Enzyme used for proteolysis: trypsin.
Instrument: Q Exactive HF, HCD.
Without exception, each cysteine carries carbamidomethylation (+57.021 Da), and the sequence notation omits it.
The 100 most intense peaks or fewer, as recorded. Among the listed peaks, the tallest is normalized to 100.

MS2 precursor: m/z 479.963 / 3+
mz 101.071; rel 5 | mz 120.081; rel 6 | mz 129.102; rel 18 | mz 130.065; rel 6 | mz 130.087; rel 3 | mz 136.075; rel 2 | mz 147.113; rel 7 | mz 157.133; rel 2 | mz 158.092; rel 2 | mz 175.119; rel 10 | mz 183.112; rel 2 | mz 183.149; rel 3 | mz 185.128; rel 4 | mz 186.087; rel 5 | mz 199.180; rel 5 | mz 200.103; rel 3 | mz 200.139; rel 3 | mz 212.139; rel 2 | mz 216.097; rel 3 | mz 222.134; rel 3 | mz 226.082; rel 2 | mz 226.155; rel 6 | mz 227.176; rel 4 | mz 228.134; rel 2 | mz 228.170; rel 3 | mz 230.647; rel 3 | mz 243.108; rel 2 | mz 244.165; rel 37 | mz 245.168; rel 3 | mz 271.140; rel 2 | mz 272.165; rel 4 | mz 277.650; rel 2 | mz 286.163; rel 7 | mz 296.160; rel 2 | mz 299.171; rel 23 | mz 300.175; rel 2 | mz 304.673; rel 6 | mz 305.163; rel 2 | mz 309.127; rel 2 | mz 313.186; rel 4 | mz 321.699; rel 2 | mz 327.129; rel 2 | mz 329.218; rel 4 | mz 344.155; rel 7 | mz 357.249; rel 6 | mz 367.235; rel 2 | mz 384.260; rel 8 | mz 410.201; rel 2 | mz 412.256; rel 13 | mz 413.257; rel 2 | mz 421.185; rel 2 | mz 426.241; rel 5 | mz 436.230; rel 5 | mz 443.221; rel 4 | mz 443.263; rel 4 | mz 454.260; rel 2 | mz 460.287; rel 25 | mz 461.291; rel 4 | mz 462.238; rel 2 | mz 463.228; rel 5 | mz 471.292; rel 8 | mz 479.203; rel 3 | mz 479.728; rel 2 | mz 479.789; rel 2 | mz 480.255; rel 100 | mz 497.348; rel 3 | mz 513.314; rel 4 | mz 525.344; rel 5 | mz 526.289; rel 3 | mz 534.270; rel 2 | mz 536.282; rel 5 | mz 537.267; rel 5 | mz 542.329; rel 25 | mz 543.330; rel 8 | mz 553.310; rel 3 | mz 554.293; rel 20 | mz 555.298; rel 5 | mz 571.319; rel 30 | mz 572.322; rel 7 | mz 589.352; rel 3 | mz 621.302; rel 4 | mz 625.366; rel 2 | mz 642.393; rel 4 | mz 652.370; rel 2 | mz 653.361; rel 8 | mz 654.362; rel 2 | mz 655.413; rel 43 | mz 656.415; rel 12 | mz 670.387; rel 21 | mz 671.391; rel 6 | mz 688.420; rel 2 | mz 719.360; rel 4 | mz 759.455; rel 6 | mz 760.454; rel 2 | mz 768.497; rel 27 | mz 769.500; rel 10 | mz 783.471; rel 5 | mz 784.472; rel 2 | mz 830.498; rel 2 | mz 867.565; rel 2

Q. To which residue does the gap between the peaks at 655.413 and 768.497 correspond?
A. The interval measures 113.084 and matches leucine or isoleucine (L/I), residue mass 113.084.

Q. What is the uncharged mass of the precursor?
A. The expression (m/z − 1.00728) × 3 evaluates to 1436.867 Da.

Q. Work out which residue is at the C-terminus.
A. Lysine (K).

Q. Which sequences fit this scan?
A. KVTNQVILANLPK
Probability correct: 0.99
Other candidates: none found

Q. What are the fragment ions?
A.
101.071 Q immonium
129.102 y1-H2O
130.087 y1-NH3
147.113 y1
157.133 LA-CO internal
158.092 AN-CO internal
185.128 LA internal
186.087 AN internal
199.180 IL-CO internal
200.139 QV-CO internal
216.097 TN internal
222.134 b4++
226.155 y2-H2O
227.176 IL internal
228.134 QV internal
228.170 b2
243.108 NQ internal
244.165 y2
245.168 y2 13C
277.650 b5-NH3++
286.163 b5++
299.171 LAN internal
300.175 LAN internal 13C
329.218 b3
344.155 TNQ internal
357.249 y3
412.256 ILAN internal
413.257 ILAN internal 13C
443.263 b4
471.292 y4
542.329 y5
543.330 y5 13C
553.310 b5-H2O
554.293 b5-NH3
555.298 b5-NH3 13C
571.319 b5
572.322 b5 13C
589.352 b11-NH3++
642.393 a6
653.361 b6-NH3
654.362 b6-NH3 13C
655.413 y6
656.415 y6 13C
670.387 b6
671.391 b6 13C
768.497 y7
769.500 y7 13C
783.471 b7
784.472 b7 13C
867.565 y8

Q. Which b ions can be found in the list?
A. b2, b3, b4, b5, b6 and b7.